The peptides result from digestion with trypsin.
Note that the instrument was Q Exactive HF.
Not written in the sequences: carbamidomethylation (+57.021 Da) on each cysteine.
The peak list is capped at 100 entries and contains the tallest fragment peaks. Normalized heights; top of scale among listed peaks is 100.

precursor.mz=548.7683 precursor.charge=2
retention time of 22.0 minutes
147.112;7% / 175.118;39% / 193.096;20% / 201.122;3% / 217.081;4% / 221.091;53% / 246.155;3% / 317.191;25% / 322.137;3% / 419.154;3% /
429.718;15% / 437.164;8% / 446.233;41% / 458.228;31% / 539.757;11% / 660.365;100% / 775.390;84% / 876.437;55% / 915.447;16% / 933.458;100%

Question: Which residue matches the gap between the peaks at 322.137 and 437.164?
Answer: The gap amounts to 115.027; the matching residue is aspartate (D) at residue mass 115.027.

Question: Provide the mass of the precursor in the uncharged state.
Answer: 1095.522 Da, obtained as 2 × (m/z − 1.00728).

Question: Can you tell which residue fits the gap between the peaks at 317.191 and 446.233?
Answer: The difference is 129.042, which corresponds to glutamate (E), residue mass 129.043.

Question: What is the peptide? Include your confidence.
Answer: YGTDLTEAAR
How sure: 0.99

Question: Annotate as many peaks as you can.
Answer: 175.118 -> y1, 246.155 -> y2, 317.191 -> y3, 446.233 -> y4, 660.365 -> y6, 775.390 -> y7, 876.437 -> y8, 933.458 -> y9, 221.091 -> b2, 322.137 -> b3, 437.164 -> b4, 429.718 -> y8-H2O^2, 915.447 -> y9-H2O, 458.228 -> y9-H2O^2, 419.154 -> b4-H2O, 193.096 -> a2, 539.757 -> p-H2O^2, 217.081 -> internal TD

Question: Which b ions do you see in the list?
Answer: b2, b3 and b4.

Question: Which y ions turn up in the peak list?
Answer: y1, y2, y3, y4, y6, y7, y8 and y9.

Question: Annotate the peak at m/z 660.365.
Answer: m/z 660.365 represents y6, namely the last 6 residues (LTEAAR), charge 1+.